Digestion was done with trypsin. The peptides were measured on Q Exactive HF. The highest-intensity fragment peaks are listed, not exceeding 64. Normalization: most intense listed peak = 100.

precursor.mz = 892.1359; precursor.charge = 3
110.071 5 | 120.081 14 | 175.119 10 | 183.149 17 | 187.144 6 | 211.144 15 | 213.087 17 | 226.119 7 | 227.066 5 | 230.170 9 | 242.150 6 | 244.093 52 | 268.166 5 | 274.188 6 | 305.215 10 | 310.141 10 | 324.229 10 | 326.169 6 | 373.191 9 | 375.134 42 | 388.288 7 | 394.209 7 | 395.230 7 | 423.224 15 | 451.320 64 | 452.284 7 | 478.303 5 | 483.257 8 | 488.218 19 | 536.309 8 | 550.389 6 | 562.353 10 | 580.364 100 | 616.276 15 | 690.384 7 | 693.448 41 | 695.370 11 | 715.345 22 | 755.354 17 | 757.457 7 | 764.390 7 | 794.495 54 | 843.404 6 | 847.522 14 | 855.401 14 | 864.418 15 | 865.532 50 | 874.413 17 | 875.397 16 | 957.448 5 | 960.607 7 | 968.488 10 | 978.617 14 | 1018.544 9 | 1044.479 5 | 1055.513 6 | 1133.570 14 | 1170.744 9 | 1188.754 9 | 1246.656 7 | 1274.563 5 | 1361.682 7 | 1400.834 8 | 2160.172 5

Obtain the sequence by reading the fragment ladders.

The precursor appears at m/z 892.1359 with charge 3+; its neutral mass is 2673.386 Da.

y series (read from the C-terminus; start 19.018, water plus a proton):
y1 451.320: +432.302 = K(+304.21)
y2 580.364: +129.044 = E
y3 693.448: +113.084 = L/I
y4 794.495: +101.047 = T
y5 865.532: +71.037 = A
y6 978.617: +113.085 = L/I
y8 1188.754: +210.137 = a gap, perhaps L/I + P
y10 1400.834: +212.080 = a gap, perhaps D + P
Gap from the last y ion to MH+: 1273.56 = a stretch that the mass alone does not identify

From the N-terminus, the b series, with one proton (1.007) as its origin:
b2 244.093: +243.086 = a gap, perhaps D + Q, or E + N, or G + W
b3 375.134: +131.041 = M
b4 488.218: +113.084 = L/I
b5 616.276: +128.058 = Q
b6 715.345: +99.069 = V
b7 843.404: +128.059 = Q
b8 957.448: +114.044 = N
b9 1044.479: +87.031 = S
b11 1274.563: +230.084 = a gap, perhaps E + T

What the steps support is <gap 243.086>MLQVQNS<gap 230.084><gap 212.080><gap 210.137>LATLEK(+304.21); they leave the rest open. Each L may be isoleucine.

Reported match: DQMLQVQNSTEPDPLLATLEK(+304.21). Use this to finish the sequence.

DQ weighs 243.086, for the gap of 243.086.
TE weighs 230.090, for the gap of 230.084.
PD weighs 212.080, for the gap of 212.080.
PL weighs 210.137, for the gap of 210.137.
Whole peptide: calculated 2673.386 Da, measured 2673.386.

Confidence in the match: almost certain, 99%
Assigned peaks:
183.15,int PL-CO
211.14,int PL
213.09,int PD
227.07,b2-NH3
242.15,int LQ
244.09,b2
305.22,cleaved tag
310.14,int PDP
324.23,int PLL
326.17,int DPL
373.19,int QML
375.13,b3
423.22,int PDPL
451.32,y1
488.22,b4
536.31,int PDPLL
562.35,y2-H2O
580.36,y2
616.28,b5
693.45,y3
715.35,b6
794.50,y4
843.40,b7
847.52,y5-H2O
865.53,y5
957.45,b8
960.61,y6-H2O
978.62,y6
1044.48,b9
1170.74,y8-H2O
1188.75,y8
1274.56,b11
1400.83,y10